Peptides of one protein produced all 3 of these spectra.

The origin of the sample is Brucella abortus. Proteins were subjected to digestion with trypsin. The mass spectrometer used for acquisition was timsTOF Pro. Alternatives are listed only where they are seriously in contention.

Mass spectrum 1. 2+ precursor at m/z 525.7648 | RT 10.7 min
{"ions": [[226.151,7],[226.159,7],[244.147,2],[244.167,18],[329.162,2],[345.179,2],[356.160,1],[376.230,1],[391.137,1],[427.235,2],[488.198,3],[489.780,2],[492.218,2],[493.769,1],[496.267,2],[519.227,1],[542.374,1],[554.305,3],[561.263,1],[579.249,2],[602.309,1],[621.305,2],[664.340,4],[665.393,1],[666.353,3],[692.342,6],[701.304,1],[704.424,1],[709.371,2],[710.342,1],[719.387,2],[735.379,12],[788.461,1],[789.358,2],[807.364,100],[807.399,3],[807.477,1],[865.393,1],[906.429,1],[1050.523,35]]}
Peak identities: 807.364 is b7+, 1050.523 is precursor+, 244.167 is y2+, 692.342 is b6+, 664.340 is a6+, 789.358 is b7-H2O+, 579.249 is b5+, 492.218 is b4+
Matches:
1. YRDGSLDPK, confident

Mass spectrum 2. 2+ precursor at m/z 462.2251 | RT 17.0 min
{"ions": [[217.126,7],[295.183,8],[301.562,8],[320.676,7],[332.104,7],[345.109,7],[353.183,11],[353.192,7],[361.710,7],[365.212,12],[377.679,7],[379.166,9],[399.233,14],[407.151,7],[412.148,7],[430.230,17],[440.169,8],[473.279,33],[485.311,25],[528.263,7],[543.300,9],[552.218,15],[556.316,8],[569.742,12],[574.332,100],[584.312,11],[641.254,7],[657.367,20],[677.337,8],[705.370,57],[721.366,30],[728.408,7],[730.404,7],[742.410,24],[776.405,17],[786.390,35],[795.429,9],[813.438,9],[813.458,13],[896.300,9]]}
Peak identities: 574.332 is y5+, 705.370 is y6+, 473.279 is y4+, 776.405 is y7+, 399.233 is y3-NH3+, 556.316 is y5-H2O+, 353.192 is y6++, 332.104 is b3-H2O+
Matches:
1. M(ox)AMTGQIR, confident

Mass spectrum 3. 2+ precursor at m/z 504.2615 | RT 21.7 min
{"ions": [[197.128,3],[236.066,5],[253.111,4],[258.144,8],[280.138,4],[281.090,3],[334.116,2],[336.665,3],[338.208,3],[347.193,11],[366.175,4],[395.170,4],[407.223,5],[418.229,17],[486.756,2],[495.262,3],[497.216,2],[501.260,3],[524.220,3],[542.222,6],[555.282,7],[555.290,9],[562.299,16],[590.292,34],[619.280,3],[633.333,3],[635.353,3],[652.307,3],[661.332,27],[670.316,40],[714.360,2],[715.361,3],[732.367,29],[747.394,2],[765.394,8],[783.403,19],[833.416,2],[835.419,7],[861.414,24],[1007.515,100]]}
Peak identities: 1007.515 is precursor+, 670.316 is y6+, 590.292 is b5+, 732.367 is b7+, 661.332 is b6+, 861.414 is b8+, 783.403 is y7+, 418.229 is y4+, 562.299 is a5+, 347.193 is y3+, 555.290 is y5+, 258.144 is y2-H2O+, 765.394 is y7-H2O+, 280.138 is int HAA, 366.175 is int LDH, 395.170 is int DHAA, 495.262 is precursor-H2O++, 338.208 is b3+, 652.307 is y6-H2O+, 197.128 is a2+, 633.333 is a6+, 714.360 is b7-H2O+, 833.416 is a8+
Matches:
1. (pyro)-QLLDHAAEK, confident

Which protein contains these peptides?
Fructose-1,6-bisphosphate aldolase (fbaA, Q578Z2).

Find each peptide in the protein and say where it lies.
QLLDHAAEK (8-16), MAMTGQIR (282-289), YRDGSLDPK (344-352).

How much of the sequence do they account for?
Coverage 7% (26/354 residues).